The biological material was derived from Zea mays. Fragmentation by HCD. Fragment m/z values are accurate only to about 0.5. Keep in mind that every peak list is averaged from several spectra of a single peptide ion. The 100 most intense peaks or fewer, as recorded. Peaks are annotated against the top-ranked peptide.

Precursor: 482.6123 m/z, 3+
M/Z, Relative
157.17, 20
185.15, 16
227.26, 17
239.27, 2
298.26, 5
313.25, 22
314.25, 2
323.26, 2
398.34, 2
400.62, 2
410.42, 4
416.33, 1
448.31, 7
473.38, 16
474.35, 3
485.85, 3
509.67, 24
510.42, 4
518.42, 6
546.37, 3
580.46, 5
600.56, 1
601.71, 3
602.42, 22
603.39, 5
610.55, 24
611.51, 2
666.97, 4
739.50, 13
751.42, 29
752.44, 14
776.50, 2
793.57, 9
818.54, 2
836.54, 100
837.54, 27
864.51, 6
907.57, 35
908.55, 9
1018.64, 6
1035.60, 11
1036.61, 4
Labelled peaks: {"473.38": "y4", "602.42": "y5 +E", "739.50": "y6 +H", "836.54": "y7 +P", "907.57": "y8 +A", "1035.60": "y9 +Q", "518.42": "y9^2+", "666.97": "y12^2+ +LAL", "227.26": "b2 +LL", "298.26": "b3 +A", "157.17": "y1-H2O", "1018.64": "y9-NH3", "610.55": "y11^2+ or b6", "474.35": "y4 13C", "603.39": "y5 13C", "837.54": "y7 13C", "908.55": "y8 13C", "1036.61": "y9 13C"}
Best match: LLALQAPHEIQGR (99%)
Modified residues: none
Elemental formula: C64H108N20O18
Calculated monoisotopic mass: 1444.8150 Da
Share of listed intensity explained: 66%
Order not fixed by the main ion series: I10-R13